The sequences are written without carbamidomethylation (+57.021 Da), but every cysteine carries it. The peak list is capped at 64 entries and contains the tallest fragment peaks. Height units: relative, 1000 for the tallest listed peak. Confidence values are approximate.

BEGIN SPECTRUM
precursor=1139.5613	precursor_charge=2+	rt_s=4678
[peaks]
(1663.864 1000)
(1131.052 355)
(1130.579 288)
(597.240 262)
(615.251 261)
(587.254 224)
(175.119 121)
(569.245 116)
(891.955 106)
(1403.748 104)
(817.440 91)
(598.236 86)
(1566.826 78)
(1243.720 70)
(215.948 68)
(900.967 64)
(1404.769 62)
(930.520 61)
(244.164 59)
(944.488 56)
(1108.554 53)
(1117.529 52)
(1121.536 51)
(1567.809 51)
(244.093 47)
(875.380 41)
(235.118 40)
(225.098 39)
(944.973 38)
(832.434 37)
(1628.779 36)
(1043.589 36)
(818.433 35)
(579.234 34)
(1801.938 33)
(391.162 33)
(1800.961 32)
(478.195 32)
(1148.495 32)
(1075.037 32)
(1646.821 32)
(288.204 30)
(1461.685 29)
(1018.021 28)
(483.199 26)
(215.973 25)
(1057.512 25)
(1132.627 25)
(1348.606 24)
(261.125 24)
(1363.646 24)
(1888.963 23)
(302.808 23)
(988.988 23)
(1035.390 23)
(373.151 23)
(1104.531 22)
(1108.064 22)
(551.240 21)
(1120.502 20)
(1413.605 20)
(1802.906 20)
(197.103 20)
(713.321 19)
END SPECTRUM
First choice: ENFSHPYCLSLLCQQILR (prob. 99%)
PTMs: only the fixed ones
Calculated mass: 2277.1034 Da
Bonds covered: 14 of 17
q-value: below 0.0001
From protein: Myosin XVB (Myo15b, I7HPW8)
Stretches of unproven order: C13-I16
Fragment assignments: 175.119 -> y1, 197.103 -> int SH-CO, 225.098 -> int SH, 235.118 -> int HP, 244.093 -> b2, 261.125 -> int PY, 288.204 -> y2, 373.151 -> b3-H2O, 391.162 -> b3, 478.195 -> b4, 587.254 -> a5, 597.240 -> b5-H2O, 598.236 -> b5-NH3, 615.251 -> b5, 817.440 -> y6, 832.434 -> y13++, 875.380 -> b7, 891.955 -> y14-H2O++, 900.967 -> y14++, 930.520 -> y7, 944.488 -> y15++, 1018.021 -> y16++, 1035.390 -> b8, 1043.589 -> y8, 1075.037 -> y17++, 1131.052 -> precursor-NH3++, 1148.495 -> b9, 1243.720 -> y10, 1348.606 -> b11, 1403.748 -> y11, 1461.685 -> b12, 1566.826 -> y12, 1646.821 -> y13-NH3, 1663.864 -> y13

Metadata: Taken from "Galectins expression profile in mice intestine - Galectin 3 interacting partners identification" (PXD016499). The sample was obtained from Mus musculus. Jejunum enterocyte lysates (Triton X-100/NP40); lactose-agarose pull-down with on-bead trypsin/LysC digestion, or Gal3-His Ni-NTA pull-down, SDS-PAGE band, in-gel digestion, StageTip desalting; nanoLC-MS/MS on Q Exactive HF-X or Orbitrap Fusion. Conditions of this sample: strain: C57BL/6; material: jejunum enterocytes. Digestion of the proteins employed trypsin. Spectra were acquired by HCD fragmentation.